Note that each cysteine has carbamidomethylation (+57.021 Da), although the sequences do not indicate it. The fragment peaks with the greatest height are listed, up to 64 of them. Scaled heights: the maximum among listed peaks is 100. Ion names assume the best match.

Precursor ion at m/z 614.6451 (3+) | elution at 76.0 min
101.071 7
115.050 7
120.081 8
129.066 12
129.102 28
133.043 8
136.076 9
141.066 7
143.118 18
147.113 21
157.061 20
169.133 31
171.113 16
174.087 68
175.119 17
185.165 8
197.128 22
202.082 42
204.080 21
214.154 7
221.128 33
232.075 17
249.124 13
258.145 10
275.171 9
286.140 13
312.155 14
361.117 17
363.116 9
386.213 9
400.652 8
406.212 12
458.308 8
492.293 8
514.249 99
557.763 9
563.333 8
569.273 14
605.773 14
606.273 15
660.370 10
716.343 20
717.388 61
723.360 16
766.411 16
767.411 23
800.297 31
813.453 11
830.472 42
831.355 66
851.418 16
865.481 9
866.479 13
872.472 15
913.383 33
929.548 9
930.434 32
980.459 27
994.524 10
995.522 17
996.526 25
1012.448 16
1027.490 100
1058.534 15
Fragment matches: 175.119 (y1 +R); 458.308 (y4 +GLI); 660.370 (y6 +SD); 717.388 (y7 +G); 830.472 (y8 +I); 929.548 (y9 +V); 800.297 (b8); 400.652 (b8++); 913.383 (b9 +L); 1012.448 (b10 +V); 813.453 (y8-NH3)
What it could be:
- M[Oxidation]HAAGNSDLVIGSDGLIR (prob. 0.90)
PTMs: oxidation on M1
Chemical formula: C76H128N24O27S
Theoretical neutral mass: 1840.9101 Da
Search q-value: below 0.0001
Further peaks fit a co-eluting peptide: CAEVTEFTLR [z=2] - 232.075 (b2); 361.117 (b3); 766.411 (y6); 865.481 (y7); 994.524 (y8)

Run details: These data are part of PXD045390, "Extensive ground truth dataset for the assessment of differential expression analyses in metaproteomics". Protein digestion was performed with trypsin. Mass spectrometer Orbitrap Exploris 480, fragmentation HCD.